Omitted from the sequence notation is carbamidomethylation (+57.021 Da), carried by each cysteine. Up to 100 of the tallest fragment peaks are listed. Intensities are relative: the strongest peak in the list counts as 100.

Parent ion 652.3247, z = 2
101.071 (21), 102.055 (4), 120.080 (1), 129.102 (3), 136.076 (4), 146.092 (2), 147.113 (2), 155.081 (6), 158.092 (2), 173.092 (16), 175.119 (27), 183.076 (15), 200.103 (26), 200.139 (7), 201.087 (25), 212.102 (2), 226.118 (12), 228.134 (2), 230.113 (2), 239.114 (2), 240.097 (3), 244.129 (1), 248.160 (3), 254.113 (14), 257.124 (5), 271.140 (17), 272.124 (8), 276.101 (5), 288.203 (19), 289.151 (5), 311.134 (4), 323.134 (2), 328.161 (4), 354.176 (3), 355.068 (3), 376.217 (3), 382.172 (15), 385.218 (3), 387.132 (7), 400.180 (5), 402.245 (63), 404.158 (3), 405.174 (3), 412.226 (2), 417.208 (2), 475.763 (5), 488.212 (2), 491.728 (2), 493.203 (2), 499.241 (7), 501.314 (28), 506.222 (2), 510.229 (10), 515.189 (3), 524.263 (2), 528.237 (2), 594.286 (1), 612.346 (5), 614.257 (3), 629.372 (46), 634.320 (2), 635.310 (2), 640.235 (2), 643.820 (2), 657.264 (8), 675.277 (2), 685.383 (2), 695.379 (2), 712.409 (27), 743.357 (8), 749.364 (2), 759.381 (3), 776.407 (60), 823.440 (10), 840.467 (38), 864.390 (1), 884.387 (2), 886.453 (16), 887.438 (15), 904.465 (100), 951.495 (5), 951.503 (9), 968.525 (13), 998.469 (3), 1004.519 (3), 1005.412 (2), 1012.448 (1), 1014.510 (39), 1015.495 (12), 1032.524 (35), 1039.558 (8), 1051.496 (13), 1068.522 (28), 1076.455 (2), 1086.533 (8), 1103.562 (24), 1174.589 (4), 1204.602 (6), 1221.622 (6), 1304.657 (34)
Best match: EAAQQM[Oxidation]QVNLR
P(correct): 99%
Could also be: none close
Monoisotopic mass: 1302.6350 Da | Precursor mass error: -0.1 ppm | Explained intensity: 71% | Bonds covered: 10 of 10 | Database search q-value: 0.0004 | Precursor neutral mass: 1302.635 Da | Residues whose order the peaks leave open: none
Marked peaks: 175.119 (y1), 288.203 (y2), 402.245 (y3), 501.314 (y4), 629.372 (y5), 776.407 (y6), 904.465 (y7), 1032.524 (y8), 1103.562 (y9), 1174.589 (y10), 201.087 (b2), 272.124 (b3), 400.180 (b4), 528.237 (b5), 675.277 (b6), 158.092 (y1-NH3), 385.218 (y3-NH3), 612.346 (y5-NH3), 712.409 (y6-CH4SO), 759.381 (y6-NH3), 840.467 (y7-CH4SO), 887.438 (y7-NH3), 968.525 (y8-CH4SO), 1015.495 (y8-NH3), 1039.558 (y9-CH4SO), 1086.533 (y9-NH3), 183.076 (b2-H2O), 254.113 (b3-H2O), 382.172 (b4-H2O), 510.229 (b5-H2O), 657.264 (b6-H2O), 884.387 (b8-H2O), 102.055 (a1), 173.092 (a2), 244.129 (a3), 200.103 (int. AQ), 200.139 (int. QV-CO), 228.134 (int. QV), 257.124 (int. QQ), 271.140 (int. AAQ), 276.101 (int. QM[Oxidation]), 328.161 (int. AQQ), 404.158 (int. QQM[Oxidation]), 101.071 (Imm-Q)

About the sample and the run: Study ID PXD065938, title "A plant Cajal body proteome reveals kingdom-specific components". The sample material stems from Nicotiana benthamiana. Sample details: material: leaf nuclear fractions and isolated Cajal bodies; extract: fluorescence-activated sorted nuclei and particles, crosslink reversed; method: label-free, Orbitrap Exploris 480, top20 HCD; pooled peak list. Proteins were subjected to digestion with trypsin. Fragment m/z values are singly charged equivalents where a charge could be assigned, and as recorded otherwise.